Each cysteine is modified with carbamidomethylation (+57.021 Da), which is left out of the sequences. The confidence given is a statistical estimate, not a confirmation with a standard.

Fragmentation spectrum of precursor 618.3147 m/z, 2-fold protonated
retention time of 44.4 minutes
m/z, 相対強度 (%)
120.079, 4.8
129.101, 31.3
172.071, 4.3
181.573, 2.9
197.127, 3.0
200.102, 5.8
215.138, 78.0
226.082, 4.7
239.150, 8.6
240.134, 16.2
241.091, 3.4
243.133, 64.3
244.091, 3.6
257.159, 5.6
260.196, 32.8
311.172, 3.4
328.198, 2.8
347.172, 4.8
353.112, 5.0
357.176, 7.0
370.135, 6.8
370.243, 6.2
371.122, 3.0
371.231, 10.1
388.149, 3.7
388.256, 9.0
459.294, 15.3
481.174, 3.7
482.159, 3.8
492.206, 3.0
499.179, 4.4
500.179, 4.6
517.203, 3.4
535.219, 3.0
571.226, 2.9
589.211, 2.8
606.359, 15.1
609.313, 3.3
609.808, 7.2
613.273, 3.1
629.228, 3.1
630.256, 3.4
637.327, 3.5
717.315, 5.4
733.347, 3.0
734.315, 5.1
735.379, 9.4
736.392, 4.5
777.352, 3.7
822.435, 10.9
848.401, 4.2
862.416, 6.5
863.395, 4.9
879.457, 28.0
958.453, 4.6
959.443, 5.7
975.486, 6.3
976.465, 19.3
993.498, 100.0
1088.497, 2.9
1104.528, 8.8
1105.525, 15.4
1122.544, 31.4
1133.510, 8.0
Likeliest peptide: IENGSEFAQKL, 99%
Modified residues: none; Molecular formula: C54H86N14O19; Monoisotopic mass: 1234.6194 Da; Precursor error: -3.7 ppm; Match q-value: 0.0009; Measured neutral mass: 1234.615 Da; Order not shown by the fragments: S5-E6
Ions assigned:
120.079  imm F
172.071  internal NG
200.102  internal AQ
215.138  a2
226.082  internal EN-H2O
243.133  b2
244.091  internal EN
257.159  internal QK
260.196  y2
328.198  internal AQK
347.172  internal FAQ
357.176  b3
370.243  y3-H2O
371.231  y3-NH3
388.149  internal ENGS
388.256  y3
459.294  y4
606.359  y5
609.313  precursor-H2O++
609.808  precursor-NH3++
822.435  y7
879.457  y8
975.486  y9-H2O
976.465  y9-NH3
993.498  y9
1104.528  b10
1105.525  y10-NH3
1122.544  y10

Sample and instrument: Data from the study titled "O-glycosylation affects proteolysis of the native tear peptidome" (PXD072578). Material from Homo sapiens was analysed. Experimental condition: material: tear fluid; extract: endogenous peptides (10 kDa filtrate). Prep note: protease digestion skipped. The fragmentation method was HCD, and the measurements were made on Orbitrap Eclipse.